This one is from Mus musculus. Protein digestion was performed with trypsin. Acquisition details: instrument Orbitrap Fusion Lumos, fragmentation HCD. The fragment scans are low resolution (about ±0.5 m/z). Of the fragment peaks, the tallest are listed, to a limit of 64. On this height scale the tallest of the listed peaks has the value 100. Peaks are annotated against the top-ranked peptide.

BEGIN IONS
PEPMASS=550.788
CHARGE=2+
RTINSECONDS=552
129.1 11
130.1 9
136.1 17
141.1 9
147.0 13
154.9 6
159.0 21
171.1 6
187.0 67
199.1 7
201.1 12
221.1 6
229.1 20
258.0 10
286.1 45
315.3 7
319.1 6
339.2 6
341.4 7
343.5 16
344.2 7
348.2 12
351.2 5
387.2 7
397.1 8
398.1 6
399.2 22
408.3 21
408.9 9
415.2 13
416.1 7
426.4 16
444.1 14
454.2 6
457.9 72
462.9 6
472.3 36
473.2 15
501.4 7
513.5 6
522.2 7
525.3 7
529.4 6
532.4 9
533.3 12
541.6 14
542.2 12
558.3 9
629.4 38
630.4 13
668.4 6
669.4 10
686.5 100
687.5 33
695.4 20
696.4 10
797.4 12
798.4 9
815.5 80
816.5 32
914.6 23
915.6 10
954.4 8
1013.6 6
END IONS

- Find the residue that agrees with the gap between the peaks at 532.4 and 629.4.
  The observed gap, 97.0, agrees with the residue mass of proline (P), 97.1.

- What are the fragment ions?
  686.5: y7
815.5: y8
457.9: y9 2+
187.0: b2
286.1: b3
629.4: y6
472.3: b5
687.5: y7 iso1
816.5: y8 iso1
914.6: y9
159.0: a2
408.3: y8 2+
473.2: b5 iso1
541.6: parent-H2O 2+
630.4: y6 iso1
415.2: b4
147.0: y1
797.4: y8-H2O
129.1: y1-H2O
915.6: y9 iso1
258.0: a3
669.4: y7-NH3
532.4: y5
954.4: b10
397.1: b4-H2O
522.2: y10 2+
315.3: y6 2+
387.2: a4
454.2: b5-H2O
668.4: y7-H2O
319.1: y3

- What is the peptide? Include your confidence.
  GEVEGPGRATK (confidence 0.99)

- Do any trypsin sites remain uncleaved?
  The number of missed sites is 1: after R8.

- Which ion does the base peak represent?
  m/z 686.5 is identified as y7, representing the last 7 residues (GPGRATK), charge 1+.

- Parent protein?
  Periaxin (Prx, O55103), residues 894 to 904.